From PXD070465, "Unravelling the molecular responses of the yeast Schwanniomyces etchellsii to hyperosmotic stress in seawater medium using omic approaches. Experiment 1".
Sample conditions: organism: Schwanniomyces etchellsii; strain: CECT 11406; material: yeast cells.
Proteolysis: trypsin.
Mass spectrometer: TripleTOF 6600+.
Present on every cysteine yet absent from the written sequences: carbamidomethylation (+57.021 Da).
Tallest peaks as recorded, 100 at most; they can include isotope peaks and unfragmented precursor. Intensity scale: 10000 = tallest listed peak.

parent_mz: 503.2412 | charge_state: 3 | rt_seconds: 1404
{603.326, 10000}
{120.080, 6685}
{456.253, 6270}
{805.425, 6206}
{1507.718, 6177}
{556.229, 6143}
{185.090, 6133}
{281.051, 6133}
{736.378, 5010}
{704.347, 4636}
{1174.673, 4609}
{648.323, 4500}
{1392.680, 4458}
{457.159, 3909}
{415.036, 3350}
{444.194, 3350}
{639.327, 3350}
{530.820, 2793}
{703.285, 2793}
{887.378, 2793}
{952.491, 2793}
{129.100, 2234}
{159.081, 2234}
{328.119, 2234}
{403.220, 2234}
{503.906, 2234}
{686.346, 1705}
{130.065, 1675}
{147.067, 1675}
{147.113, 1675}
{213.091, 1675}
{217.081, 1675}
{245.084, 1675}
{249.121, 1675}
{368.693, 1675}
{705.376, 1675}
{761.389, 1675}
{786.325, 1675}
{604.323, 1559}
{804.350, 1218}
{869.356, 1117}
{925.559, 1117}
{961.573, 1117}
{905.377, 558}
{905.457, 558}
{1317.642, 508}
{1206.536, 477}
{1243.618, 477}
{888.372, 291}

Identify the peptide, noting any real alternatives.
DPDEVFTTFTAHK - near certain, 99%

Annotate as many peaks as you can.
147.113 -> y1; 456.253 -> y4; 603.326 -> y5; 805.425 -> y7; 403.220 -> y7(2+); 952.491 -> y8; 648.323 -> y11(2+); 1392.680 -> y12; 213.091 -> b2; 328.119 -> b3; 457.159 -> b4; 556.229 -> b5; 703.285 -> b6; 804.350 -> b7; 905.377 -> b8; 639.327 -> y11-H2O(2+); 786.325 -> b7-H2O; 887.378 -> b8-H2O; 1206.536 -> b11-H2O; 185.090 -> a2; 1507.718 -> parent; 120.080 -> imm. F